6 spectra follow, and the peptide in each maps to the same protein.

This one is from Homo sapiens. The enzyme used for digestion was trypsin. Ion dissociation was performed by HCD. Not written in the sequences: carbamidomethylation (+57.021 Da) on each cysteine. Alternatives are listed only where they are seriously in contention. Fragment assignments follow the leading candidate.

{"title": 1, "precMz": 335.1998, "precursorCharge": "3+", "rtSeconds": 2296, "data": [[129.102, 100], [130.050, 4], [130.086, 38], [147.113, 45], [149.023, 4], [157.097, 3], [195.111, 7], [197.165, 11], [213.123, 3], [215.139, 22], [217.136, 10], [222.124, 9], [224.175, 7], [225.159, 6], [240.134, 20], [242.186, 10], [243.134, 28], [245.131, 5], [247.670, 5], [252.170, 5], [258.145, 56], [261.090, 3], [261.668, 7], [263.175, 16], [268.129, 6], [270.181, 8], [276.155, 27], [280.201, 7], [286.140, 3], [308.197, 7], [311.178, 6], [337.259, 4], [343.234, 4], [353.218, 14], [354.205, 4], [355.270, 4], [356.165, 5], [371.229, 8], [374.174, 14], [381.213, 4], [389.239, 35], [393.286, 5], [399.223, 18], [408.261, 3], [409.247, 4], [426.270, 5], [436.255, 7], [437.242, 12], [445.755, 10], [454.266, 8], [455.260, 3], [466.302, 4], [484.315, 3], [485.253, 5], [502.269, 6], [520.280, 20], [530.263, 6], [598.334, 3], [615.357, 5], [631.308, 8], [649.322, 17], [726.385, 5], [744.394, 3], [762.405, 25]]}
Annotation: 147.11 = y1 +K; 276.16 = y2 +E; 389.24 = y3 +L; 520.28 = y4 +M; 649.32 = y5 +E; 762.41 = y6 +L; 445.76 = y7 2+ +K; 242.19 = b2 +IK; 355.27 = b3 +L; 484.32 = b4 +E; 615.36 = b5 +M; 129.10 = y1-H2O; 130.09 = y1-NH3; 258.15 = y2-H2O; 371.23 = y3-H2O; 502.27 = y4-H2O; 631.31 = y5-H2O; 744.39 = y6-H2O; 437.24 = y7-NH3 2+; 224.18 = b2-H2O; 225.16 = b2-NH3; 337.26 = b3-H2O; 466.30 = b4-H2O; 215.14 = internal LE-CO; 217.14 = internal ML-CO; 243.13 = internal LE; 245.13 = internal ML; 261.09 = internal EM; 356.17 = internal LEM-H2O; 374.17 = internal LEM
Match: IKLEMLEK
Reliability: 99%

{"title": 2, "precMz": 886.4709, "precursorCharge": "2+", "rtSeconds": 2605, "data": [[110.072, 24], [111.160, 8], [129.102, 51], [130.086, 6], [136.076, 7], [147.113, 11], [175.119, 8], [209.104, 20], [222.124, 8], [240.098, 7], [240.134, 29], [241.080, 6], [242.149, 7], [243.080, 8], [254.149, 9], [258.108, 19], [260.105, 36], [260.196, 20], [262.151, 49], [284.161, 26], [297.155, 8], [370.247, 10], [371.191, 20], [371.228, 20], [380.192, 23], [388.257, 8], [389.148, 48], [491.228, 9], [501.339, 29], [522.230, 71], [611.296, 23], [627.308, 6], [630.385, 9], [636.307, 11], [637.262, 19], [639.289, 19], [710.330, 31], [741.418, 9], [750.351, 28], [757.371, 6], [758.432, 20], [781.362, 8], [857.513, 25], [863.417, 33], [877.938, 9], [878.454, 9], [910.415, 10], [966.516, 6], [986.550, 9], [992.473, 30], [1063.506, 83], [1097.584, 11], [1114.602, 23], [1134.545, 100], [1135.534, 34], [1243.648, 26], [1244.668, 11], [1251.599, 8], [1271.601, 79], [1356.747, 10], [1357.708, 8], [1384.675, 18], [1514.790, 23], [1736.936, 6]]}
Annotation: 147.11 = y1 +K; 260.20 = y2 +L; 388.26 = y3 +Q; 501.34 = y4 +L; 630.39 = y5 +E; 758.43 = y6 +Q; 857.51 = y7 +V; 986.55 = y8 +E; 1114.60 = y9 +Q; 1243.65 = y10 +E; 1356.75 = y11 +L; 1514.79 = y13 +GT; 1271.60 = b11; 636.31 = b11 2+; 1384.68 = b12 +L; 129.10 = y1-H2O; 130.09 = y1-NH3; 370.25 = y3-H2O; 371.23 = y3-NH3; 741.42 = y6-NH3; 1097.58 = y9-NH3; 240.13 = b2-H2O; 297.16 = b3-H2O; 627.31 = b11-H2O 2+; 371.19 = internal LEQ
Match: EKGTLEQEVQELQLK
Reliability: 99%
Looks chimeric with: MQELHAAEILDMESR, 2+, precursor 886.92. Ions: 175.12 = y1; 260.11 = b2; 262.15 = y2; 389.15 = b3; 522.23 = y4; 637.26 = y5; 639.29 = b5; 710.33 = b6; 781.36 = b7; 992.47 = y8; 1063.51 = y9; 1134.55 = y10; 1251.60 = b11

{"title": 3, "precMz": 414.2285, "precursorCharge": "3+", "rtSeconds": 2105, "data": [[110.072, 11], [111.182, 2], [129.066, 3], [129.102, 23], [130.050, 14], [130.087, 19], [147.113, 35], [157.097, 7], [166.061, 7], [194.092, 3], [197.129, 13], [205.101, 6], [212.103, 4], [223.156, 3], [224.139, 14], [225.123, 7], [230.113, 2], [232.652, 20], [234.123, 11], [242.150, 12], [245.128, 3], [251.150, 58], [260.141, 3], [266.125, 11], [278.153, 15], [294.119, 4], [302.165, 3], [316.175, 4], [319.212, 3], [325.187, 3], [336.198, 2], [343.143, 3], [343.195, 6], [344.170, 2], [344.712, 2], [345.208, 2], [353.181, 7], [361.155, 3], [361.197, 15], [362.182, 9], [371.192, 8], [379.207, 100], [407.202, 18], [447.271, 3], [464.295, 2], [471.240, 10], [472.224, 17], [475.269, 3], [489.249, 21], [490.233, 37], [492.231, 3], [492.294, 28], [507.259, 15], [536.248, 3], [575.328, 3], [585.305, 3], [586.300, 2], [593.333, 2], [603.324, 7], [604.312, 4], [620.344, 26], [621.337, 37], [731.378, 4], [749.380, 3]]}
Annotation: 147.11 = y1 +K; 278.15 = y2 +M; 507.26 = y4 +QT; 620.34 = y5 +L; 749.38 = y6 +E; 251.15 = b2 +IH; 379.21 = b3 +Q; 492.29 = b4 +L; 621.34 = b5 +E; 129.10 = y1-H2O; 130.09 = y1-NH3; 260.14 = y2-H2O; 489.25 = y4-H2O; 490.23 = y4-NH3; 245.13 = y4-H2O 2+; 731.38 = y6-H2O; 361.20 = b3-H2O; 362.18 = b3-NH3; 475.27 = b4-NH3; 603.32 = b5-H2O; 604.31 = b5-NH3; 302.17 = b5-H2O 2+; 223.16 = a2; 464.30 = a4; 212.10 = internal QT-H2O; 230.11 = internal QT; 242.15 = internal QL; 266.13 = internal HQ; 325.19 = internal LQT-H2O; 343.14 = internal QTM-H2O; 343.20 = internal LQT; 353.18 = internal QLE-H2O; 361.16 = internal QTM; 371.19 = internal QLE; 110.07 = H immonium
Match: IHQLELQTMK
Reliability: 99%

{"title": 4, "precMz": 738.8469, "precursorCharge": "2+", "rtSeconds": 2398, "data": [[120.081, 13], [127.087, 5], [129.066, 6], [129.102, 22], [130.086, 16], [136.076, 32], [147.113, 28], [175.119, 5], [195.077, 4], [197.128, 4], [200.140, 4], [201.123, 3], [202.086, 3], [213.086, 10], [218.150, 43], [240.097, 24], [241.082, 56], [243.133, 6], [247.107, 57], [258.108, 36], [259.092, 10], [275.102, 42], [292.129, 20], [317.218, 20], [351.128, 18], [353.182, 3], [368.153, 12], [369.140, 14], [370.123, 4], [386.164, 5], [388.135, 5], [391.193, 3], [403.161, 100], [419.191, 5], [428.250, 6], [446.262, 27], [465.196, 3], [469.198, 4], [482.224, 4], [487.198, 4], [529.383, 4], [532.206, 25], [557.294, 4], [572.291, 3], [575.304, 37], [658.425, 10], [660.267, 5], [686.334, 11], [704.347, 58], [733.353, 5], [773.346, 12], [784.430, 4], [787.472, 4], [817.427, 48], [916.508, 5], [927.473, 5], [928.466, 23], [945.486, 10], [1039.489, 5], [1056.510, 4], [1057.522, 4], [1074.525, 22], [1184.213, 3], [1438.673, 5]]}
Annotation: 147.11 = y1 +K; 218.15 = y2 +A; 317.22 = y3 +V; 446.26 = y4 +E; 575.30 = y5 +E; 704.35 = y6 +E; 817.43 = y7 +L; 945.49 = y8 +Q; 1074.53 = y9 +E; 275.10 = b2 +(pyro)-QY; 403.16 = b3 +Q; 532.21 = b4 +E; 660.27 = b5 +Q; 773.35 = b6 +L; 129.10 = y1-H2O; 130.09 = y1-NH3; 200.14 = y2-H2O; 201.12 = y2-NH3; 428.25 = y4-H2O; 557.29 = y5-H2O; 686.33 = y6-H2O; 927.47 = y8-H2O; 928.47 = y8-NH3; 1056.51 = y9-H2O; 247.11 = a2; 240.10 = internal QE-H2O; 241.08 = internal EE-H2O; 243.13 = internal LE; 258.11 = internal QE; 259.09 = internal EE; 292.13 = internal YQ; 370.12 = internal EEE-H2O; 386.16 = internal QEQ; 388.14 = internal EEE; 136.08 = Y immonium; 1057.52 = y9-H2O isotope
Match: (pyro)-QYQEQLEEEVAK
Reliability: 99%

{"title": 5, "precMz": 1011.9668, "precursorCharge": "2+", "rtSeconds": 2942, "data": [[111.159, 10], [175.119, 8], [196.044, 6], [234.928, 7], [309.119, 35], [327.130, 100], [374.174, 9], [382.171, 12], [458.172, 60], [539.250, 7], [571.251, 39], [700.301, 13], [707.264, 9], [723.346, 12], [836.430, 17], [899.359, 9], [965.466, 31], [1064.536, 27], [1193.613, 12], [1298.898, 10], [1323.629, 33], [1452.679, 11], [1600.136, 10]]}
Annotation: 175.12 = y1 +R; 723.35 = y6; 836.43 = y7 +L; 965.47 = y8 +E; 1064.54 = y9 +V; 1323.63 = y11 +MQ; 1452.68 = y12 +E; 327.13 = b3 +(pyro)-QSQ; 458.17 = b4 +M; 571.25 = b5 +L; 700.30 = b6 +E; 309.12 = b3-H2O; 374.17 = internal MLE
Match: (pyro)-QSQMLEMQVELSSMKDR
Reliability: 99%

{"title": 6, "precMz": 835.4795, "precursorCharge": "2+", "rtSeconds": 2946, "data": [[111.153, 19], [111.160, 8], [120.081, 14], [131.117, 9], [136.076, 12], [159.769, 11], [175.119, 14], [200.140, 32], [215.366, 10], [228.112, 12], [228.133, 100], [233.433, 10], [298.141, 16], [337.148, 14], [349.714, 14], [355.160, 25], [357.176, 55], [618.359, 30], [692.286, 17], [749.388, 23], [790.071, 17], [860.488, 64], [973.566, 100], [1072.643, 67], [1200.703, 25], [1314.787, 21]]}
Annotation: 175.12 = y1 +R; 618.36 = y5; 860.49 = y7 +LE; 973.57 = y8 +L; 1072.64 = y9 +V; 1200.70 = y10 +Q; 228.13 = b2 +NL; 357.18 = b3 +E; 200.14 = a2
Match: NLELQVLLESEKVR
Reliability: 99%

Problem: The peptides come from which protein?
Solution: A-kinase anchor protein 9 (AKAP9, Q99996).